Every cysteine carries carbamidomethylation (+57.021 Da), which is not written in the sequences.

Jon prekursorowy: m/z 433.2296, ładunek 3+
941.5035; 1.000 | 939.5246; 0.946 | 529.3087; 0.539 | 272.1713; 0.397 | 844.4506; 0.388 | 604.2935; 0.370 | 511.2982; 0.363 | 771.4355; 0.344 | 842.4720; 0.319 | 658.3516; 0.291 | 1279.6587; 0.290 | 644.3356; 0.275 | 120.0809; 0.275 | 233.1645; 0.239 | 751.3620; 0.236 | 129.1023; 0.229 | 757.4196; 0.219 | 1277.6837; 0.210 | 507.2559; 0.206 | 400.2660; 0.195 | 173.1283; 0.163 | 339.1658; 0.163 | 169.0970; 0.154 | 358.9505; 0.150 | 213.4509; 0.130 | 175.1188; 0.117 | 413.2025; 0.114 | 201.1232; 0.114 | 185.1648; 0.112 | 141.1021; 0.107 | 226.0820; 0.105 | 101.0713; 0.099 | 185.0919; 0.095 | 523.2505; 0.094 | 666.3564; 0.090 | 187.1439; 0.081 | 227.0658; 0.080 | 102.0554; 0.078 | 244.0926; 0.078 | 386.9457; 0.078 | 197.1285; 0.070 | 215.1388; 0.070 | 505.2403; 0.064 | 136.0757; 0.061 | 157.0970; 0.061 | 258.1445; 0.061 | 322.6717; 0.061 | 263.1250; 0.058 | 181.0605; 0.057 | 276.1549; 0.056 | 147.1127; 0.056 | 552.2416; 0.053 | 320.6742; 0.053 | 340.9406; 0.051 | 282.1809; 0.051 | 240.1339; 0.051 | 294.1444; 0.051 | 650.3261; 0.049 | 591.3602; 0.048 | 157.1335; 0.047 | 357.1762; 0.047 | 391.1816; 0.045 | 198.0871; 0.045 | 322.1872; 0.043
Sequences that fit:
1. QDLPSLDEKPR | near certain
PTMs: none
Molecular formula: C55H92N16O20
Monoisotopic mass: 1296.6674 Da
Mass error: -0.3 ppm
Intensity explained: 48%
Bonds covered: 9 of 10
From protein: Heat shock protein 105 kDa (HSPH1, Q92598)
Species: Homo sapiens
Observed mass: 1296.667 Da
Fragment assignments: 101.0713 (a1) | 102.0554 (imm E) | 157.0970 (internal PS-CO) | 173.1283 (internal SL-CO) | 175.1188 (y1) | 185.0919 (internal PS) | 201.1232 (internal SL) | 226.0820 (b2-H2O) | 227.0658 (b2-NH3) | 240.1339 (internal EK-H2O) | 244.0926 (b2) | 258.1445 (internal EK) | 272.1713 (y2) | 322.6717 (y5++) | 339.1658 (b3-H2O) | 357.1762 (b3) | 400.2660 (y3) | 413.2025 (internal DLPS) | 505.2403 (b9-NH3++) | 511.2982 (y4-H2O) | 523.2505 (b5-H2O) | 529.3087 (y4) | 644.3356 (y5) | 751.3620 (b7-H2O) | 757.4196 (y6) | 844.4506 (y7) | 941.5035 (y8)

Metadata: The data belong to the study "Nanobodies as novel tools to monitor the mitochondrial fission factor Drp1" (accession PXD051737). In terms of species, the sample is from Homo sapiens. Sample details: strain: U2OS; material: cell lysate pull-down (bound fraction); extract: nanotrap immunoprecipitation. Proteins were subjected to digestion with trypsin. MS instrument: Q Exactive HF. These are deconvoluted peaks, so an ion of higher charge, the precursor included, can appear at its 1+ m/z.